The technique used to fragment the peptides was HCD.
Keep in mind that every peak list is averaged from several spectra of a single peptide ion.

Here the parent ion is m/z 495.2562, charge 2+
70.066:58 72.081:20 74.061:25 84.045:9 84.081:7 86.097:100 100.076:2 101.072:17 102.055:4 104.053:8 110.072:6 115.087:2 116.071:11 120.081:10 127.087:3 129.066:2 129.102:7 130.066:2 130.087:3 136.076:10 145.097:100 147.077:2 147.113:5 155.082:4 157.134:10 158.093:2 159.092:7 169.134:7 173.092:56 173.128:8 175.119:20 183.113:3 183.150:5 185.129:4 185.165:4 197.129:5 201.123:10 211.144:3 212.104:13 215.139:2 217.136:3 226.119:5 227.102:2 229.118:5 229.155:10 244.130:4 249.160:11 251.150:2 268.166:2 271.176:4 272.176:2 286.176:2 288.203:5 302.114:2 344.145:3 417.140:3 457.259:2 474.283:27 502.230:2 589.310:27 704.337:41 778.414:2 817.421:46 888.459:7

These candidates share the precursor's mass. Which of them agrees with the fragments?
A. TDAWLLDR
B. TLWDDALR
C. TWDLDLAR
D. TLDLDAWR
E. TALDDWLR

Answer: E
Ion matches (b and y): 2 for A, 6 for B, 3 for C, 3 for D and 9 for E.

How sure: confident
Annotated peaks: 74.06 a1 | 86.10 Imm-L/I | 145.10 a2 | 155.08 b2-H2O | 157.13 int(AL-CO) | 158.09 y1-NH3 | 159.09 Imm-W | 173.09 b2 | 175.12 y1 | 185.13 int(AL) | 201.12 int(LD-CO) | 229.12 int(LD) | 268.17 b3-H2O | 271.18 y2-NH3 | 286.18 b3 | 288.20 y2 | 302.11 int(DW) | 344.15 int(LDD) | 417.14 int(DDW) | 457.26 y3-NH3 | 474.28 y3 | 589.31 y4 | 704.34 y5 | 817.42 y6 | 888.46 y7